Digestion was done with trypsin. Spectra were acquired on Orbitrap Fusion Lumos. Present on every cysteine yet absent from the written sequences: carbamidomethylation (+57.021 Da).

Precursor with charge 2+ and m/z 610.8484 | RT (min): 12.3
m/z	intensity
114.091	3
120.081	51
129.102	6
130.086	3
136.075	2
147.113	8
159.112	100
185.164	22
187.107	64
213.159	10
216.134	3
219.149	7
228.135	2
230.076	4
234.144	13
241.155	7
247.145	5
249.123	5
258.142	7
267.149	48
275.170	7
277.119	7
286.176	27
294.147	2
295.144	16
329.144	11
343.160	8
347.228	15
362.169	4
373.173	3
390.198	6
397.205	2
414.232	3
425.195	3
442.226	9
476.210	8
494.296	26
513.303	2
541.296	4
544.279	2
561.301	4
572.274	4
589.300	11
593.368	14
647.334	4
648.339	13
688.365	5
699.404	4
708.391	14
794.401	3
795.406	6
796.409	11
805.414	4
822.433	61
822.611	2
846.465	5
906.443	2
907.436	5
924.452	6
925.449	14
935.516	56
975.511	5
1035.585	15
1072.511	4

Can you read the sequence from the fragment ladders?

Precursor m/z 610.8484, charge 2+, neutral mass 1219.682 Da.

Take water plus a proton (19.018) as the start and read the y series from the C-terminus:
y1 147.113: +128.095 = K
y2 234.144: +87.031 = S
y3 347.228: +113.084 = L/I
y4 494.296: +147.068 = F
y5 593.368: +99.072 = V
y6 708.391: +115.023 = D
y7 822.433: +114.042 = N
y8 935.516: +113.083 = L/I
Whole peptide (MH+) minus the last y ion: 285.17 = an unresolved gap

b-ion series, N-terminus onward, starting at 1.007 (a proton):
b2 187.107: +186.100 = possibly S + V (order not shown)
b3 286.176: +99.069 = V
b5 513.303: +227.127 = possibly A + R, or L/I + N, or Q + V (order not shown)

Partial sequence: (186.100 Da)VLNDVFLSK. L is written for L/I.

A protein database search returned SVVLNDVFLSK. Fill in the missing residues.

SV accounts for the 186.100 gap (calc. 186.100).
Whole peptide: calculated 1219.681 Da, measured 1219.682.

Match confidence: firm
Peak assignments: [(120.081, "Imm-F"), (129.102, "y1-H2O"), (130.086, "y1-NH3"), (147.113, "y1"), (159.112, "a2"), (185.164, "int. VL-CO"), (187.107, "b2"), (213.159, "int. VL"), (216.134, "y2-H2O"), (219.149, "int. VF-CO"), (228.135, "int. LN"), (230.076, "int. ND"), (234.144, "y2"), (247.145, "int. VF"), (286.176, "b3"), (329.144, "int. NDV"), (343.160, "int. LND"), (347.228, "y3"), (362.169, "int. DVF"), (442.226, "int. VLND"), (476.210, "int. NDVF"), (494.296, "y4"), (513.303, "b5"), (593.368, "y5"), (708.391, "y6"), (805.414, "y7-NH3"), (822.433, "y7"), (935.516, "y8")]